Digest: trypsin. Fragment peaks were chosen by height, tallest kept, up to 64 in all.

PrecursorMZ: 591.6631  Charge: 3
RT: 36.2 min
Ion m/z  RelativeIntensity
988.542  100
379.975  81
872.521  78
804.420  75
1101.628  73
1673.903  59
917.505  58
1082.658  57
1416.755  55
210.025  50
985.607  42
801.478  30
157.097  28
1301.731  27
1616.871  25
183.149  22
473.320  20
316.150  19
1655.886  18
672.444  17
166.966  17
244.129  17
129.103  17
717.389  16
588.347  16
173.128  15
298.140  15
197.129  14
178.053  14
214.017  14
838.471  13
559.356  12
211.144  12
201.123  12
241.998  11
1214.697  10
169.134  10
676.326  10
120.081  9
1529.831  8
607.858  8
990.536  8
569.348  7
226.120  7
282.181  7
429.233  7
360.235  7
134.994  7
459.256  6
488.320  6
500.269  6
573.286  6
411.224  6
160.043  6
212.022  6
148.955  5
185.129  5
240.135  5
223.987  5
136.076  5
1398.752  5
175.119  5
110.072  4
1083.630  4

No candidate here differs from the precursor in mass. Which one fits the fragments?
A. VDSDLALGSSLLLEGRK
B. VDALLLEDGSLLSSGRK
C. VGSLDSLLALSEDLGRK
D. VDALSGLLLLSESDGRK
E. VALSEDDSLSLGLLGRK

Answer C: VGSLDSLLALSEDLGRK. Number of matched b and y ions: 2 for A, 2 for B, 16 for C, 3 for D and 4 for E.

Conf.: 0.99
Fragment matches: [(129.103, "a2"), (157.097, "b2"), (173.128, "SL-CO internal"), (185.129, "LA internal"), (201.123, "SL internal"), (226.120, "b3-H2O"), (244.129, "b3"), (298.140, "SLD-H2O internal"), (316.150, "SLD internal"), (360.235, "y3"), (429.233, "LDSL internal"), (459.256, "y8++"), (473.320, "y4"), (588.347, "y5"), (607.858, "y11++"), (717.389, "y6"), (804.420, "y7"), (838.471, "b9-H2O"), (917.505, "y8"), (988.542, "y9"), (1101.628, "y10"), (1301.731, "y12"), (1398.752, "y13-H2O"), (1416.755, "y13"), (1616.871, "y15"), (1655.886, "y16-H2O"), (1673.903, "y16")]